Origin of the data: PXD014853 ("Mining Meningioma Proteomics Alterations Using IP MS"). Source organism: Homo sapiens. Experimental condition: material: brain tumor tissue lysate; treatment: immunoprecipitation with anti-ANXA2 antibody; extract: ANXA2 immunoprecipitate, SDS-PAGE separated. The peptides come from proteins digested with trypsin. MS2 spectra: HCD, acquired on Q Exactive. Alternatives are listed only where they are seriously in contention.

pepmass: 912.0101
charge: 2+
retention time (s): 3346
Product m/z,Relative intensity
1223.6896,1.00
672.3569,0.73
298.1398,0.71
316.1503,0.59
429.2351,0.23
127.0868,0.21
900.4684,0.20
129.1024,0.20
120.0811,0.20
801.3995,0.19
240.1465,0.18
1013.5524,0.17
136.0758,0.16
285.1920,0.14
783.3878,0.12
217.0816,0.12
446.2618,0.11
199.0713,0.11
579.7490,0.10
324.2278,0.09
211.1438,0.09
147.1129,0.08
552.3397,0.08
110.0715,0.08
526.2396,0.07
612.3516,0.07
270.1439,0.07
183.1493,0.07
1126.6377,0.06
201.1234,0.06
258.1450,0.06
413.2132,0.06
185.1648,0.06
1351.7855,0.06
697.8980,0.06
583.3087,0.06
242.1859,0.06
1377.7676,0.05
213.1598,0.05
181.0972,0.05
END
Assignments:
147.1129 y1 +K
446.2618 y4 +GLE
672.3569 y6 +PE
801.3995 y7 +E
900.4684 y8 +V
1013.5524 y9 +L
1126.6377 y10 +L
1223.6896 y11 +P
612.3516 y11²⁺
697.8980 y12²⁺ +K[Carbamyl]
217.0816 b2 +DT
316.1503 b3 +V
429.2351 b4 +I
1377.7676 b12
129.1024 y1-H2O
258.1450 y2-H2O
783.3878 y7-H2O
199.0713 b2-H2O
298.1398 b3-H2O
583.3087 b5-NH3
183.1493 PL-CO internal
185.1648 VI-CO internal
201.1234 TV internal
211.1438 PL internal
213.1598 VI internal
285.1920 IK[Carbamyl] internal
324.2278 PLL internal
552.3397 PLLVE internal
First choice: DTVIK[Carbamyl]PLLVEPEGLEK (90%)
Elemental formula: C82H139N19O27
Monoisotopic mass: 1822.0088 Da
Mass error: -1.7 ppm
Intensity explained: 81%
Bonds covered: 11 of 15
Protein's organism: Homo sapiens
Observed mass: 1822.006 Da